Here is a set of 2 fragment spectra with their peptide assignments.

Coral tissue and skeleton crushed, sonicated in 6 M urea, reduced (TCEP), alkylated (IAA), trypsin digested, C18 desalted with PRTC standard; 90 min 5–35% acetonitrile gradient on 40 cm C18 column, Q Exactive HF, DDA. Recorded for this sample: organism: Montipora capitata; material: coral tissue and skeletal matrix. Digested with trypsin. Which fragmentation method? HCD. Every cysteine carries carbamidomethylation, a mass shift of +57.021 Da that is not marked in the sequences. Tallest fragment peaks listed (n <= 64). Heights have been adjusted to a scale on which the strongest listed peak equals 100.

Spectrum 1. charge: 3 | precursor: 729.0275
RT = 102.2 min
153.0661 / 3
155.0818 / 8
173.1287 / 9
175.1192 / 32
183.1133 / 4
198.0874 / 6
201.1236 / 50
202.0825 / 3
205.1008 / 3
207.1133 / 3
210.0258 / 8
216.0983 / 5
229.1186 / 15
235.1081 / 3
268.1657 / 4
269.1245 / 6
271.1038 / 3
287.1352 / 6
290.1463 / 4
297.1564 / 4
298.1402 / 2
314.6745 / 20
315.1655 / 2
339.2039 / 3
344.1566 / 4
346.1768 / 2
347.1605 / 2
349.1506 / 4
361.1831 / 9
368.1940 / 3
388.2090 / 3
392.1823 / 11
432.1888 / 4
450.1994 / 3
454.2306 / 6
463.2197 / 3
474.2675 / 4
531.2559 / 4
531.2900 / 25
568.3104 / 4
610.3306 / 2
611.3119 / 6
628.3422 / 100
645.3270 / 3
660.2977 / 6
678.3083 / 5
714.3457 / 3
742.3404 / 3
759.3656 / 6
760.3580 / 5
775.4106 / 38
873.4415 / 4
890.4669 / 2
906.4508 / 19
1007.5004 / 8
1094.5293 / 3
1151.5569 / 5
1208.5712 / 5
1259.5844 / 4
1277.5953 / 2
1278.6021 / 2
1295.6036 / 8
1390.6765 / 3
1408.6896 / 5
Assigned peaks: 175.1192 y1+, 290.1463 y2+, 361.1831 y3+, 474.2675 y4+, 531.2900 y5+, 628.3422 y6+, 314.6745 y6++, 775.4106 y7+, 388.2090 y7++, 906.4508 y8+, 1007.5004 y9+, 1094.5293 y10+, 1151.5569 y11+, 1208.5712 y12+, 1295.6036 y13+, 1408.6896 y14+, 229.1186 b2+, 392.1823 b3+, 463.2197 b4+, 678.3083 b6+, 890.4669 b8+, 344.1566 y3-NH3+, 610.3306 y6-H2O+, 611.3119 y6-NH3+, 1277.5953 y13-H2O+, 1390.6765 y14-H2O+, 660.2977 b6-H2O+, 759.3656 b7-H2O+, 760.3580 b7-NH3+, 873.4415 b8-NH3+, 201.1236 a2+, 155.0818 internal PG, 198.0874 internal NT-H2O, 202.0825 internal SGG, 207.1133 internal YA-CO, 216.0983 internal NT, 235.1081 internal YA, 268.1657 internal PGI, 269.1245 internal ANT-H2O, 287.1352 internal ANT, 297.1564 internal NTV-H2O, 315.1655 internal NTV, 339.2039 internal PGIA, 349.1506 internal YAN, 450.1994 internal YANT, 454.2306 internal PGIAD, 1278.6021 y13-H2O+ 13C
Putative peptide: DLYANTVLSGGSTMFPGIADR
Probability: 99%
PTMs: none | Molecular formula: C95H149N25O32S | Monoisotopic mass: 2184.0521 Da | Explained intensity: 88% | Neutral mass: 2184.061 Da

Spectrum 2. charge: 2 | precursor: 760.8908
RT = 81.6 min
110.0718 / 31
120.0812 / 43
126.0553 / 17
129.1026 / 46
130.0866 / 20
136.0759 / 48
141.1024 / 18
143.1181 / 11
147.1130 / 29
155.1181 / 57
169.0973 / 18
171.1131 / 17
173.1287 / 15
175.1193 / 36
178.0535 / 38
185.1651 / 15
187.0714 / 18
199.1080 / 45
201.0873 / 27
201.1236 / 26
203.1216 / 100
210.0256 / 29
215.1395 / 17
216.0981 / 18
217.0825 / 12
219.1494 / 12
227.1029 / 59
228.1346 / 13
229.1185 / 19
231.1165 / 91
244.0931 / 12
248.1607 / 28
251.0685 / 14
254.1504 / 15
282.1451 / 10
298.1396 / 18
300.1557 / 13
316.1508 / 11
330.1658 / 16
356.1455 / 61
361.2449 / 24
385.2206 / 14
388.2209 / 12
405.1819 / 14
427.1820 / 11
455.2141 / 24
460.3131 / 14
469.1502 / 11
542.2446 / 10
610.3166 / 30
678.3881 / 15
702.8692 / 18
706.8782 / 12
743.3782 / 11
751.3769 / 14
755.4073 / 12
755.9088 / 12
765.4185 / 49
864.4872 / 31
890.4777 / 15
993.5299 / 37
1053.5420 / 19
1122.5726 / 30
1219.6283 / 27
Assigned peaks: 147.1130 y1+, 248.1607 y2+, 361.2449 y3+, 460.3131 y4+, 678.3881 y6+, 765.4185 y7+, 864.4872 y8+, 993.5299 y9+, 1122.5726 y10+, 1219.6283 y11+, 610.3166 y11++, 231.1165 b2+, 129.1026 y1-H2O+, 130.0866 y1-NH3+, 203.1216 a2+, 298.1396 internal APE, 316.1508 internal EVS, 356.1455 internal PEE, 405.1819 internal VSSM, 427.1820 internal APEE, 455.2141 internal PEEV, 542.2446 internal PEEVS
Putative peptide: VMAPEEVSSMVLTK
Probability: 99%
PTMs: none | Molecular formula: C65H113N15O22S2 | Monoisotopic mass: 1519.7626 Da | Explained intensity: 45% | Neutral mass: 1519.767 Da